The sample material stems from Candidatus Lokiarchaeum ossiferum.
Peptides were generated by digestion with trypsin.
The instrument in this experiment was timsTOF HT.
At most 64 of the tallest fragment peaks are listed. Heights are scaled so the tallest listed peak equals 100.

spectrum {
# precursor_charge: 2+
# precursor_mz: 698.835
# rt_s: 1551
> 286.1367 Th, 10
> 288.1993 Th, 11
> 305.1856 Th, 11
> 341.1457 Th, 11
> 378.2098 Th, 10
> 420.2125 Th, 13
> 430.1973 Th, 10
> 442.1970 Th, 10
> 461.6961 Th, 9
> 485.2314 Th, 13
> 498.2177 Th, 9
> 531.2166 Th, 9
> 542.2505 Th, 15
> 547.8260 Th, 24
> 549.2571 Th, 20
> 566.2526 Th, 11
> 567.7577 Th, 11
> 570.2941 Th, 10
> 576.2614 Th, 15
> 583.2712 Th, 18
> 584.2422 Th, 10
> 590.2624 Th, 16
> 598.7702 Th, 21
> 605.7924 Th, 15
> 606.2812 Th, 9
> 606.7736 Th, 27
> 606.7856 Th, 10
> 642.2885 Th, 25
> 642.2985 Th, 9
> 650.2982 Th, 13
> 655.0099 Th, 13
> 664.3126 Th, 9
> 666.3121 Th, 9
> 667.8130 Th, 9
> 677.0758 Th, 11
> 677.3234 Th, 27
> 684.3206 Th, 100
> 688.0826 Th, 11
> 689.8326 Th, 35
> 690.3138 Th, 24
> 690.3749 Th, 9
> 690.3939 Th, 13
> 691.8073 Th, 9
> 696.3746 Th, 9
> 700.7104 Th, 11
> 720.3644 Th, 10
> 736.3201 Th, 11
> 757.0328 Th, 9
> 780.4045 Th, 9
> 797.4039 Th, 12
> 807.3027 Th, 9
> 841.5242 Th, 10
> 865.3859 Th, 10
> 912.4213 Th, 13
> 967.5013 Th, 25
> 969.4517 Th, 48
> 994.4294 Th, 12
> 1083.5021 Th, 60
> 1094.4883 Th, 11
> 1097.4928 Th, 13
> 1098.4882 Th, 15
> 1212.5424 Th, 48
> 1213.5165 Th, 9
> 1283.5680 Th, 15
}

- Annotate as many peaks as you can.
  305.1856,y3
420.2125,y4
583.2712,y5
684.3206,y6
797.4039,y7
912.4213,y8
969.4517,y9
1083.5021,y10
542.2505,y10++
1212.5424,y11
606.7736,y11++
1283.5680,y12
642.2885,y12++
485.2314,b5
566.2526,y5-NH3
666.3121,y6-H2O
689.8326,precursor-H2O++
690.3138,precursor-NH3++

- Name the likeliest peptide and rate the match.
  1. IAENGDITYN[Deamidated]GTK	very strong

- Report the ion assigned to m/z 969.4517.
  That peak, m/z 969.4517, is y9: the last 9 residues (GDITYNGTK), charge 1+.

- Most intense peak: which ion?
  m/z 684.3206 represents y6, namely the last 6 residues (TYNGTK), charge 1+.

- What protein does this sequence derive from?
  Crotonobetainyl-CoA reductase (NEF87_001191, A0ABY6HN16), residues 179 to 191.

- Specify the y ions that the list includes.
  y3, y4, y5, y6, y7, y8, y9, y10, y11 and y12.